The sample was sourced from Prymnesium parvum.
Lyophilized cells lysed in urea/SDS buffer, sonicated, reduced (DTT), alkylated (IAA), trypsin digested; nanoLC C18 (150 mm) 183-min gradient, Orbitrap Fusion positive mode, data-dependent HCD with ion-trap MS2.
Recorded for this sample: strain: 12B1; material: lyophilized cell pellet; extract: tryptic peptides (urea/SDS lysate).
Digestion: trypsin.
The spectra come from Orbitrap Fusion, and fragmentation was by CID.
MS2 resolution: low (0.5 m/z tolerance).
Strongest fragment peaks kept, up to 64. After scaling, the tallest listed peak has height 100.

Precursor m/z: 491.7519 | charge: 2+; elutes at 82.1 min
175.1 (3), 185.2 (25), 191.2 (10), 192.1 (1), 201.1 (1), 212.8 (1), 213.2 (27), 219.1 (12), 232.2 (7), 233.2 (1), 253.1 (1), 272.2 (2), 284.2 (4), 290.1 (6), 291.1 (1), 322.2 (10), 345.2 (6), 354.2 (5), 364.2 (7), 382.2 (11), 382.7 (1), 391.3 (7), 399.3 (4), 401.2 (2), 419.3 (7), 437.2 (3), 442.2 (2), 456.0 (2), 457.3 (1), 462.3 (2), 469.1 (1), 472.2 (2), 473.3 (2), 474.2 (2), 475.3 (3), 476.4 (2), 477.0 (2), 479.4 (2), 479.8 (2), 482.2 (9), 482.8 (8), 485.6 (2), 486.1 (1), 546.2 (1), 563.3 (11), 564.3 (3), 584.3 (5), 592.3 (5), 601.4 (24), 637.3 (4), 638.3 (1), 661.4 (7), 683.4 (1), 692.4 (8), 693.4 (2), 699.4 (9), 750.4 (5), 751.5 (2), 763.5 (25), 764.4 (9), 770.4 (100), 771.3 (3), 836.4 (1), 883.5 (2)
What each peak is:
175.1 y_1+
185.2 a_2+
213.2 b_2+
284.2 b_3+
322.2 y_2+
399.3 b_4+
419.3 y_3-H2O+
437.2 y_3+
482.8 precursor-H2O++
584.3 y_4+
661.4 b_6+
699.4 y_5+
770.4 y_6+
771.3 y_6+ 13C
Peptide: VIADFDFR (99%)
Monoisotopic mass: 981.4920 Da | Explained intensity: 48% | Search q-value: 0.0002 | Source protein: Peptidyl-prolyl cis-trans isomerase (AB1Y20_006598, A0AB34J126) | Protein positions: 171-178 | Taxon: Prymnesium parvum | Precursor neutral mass: 981.489 Da | Order not shown by the fragments: V1-I2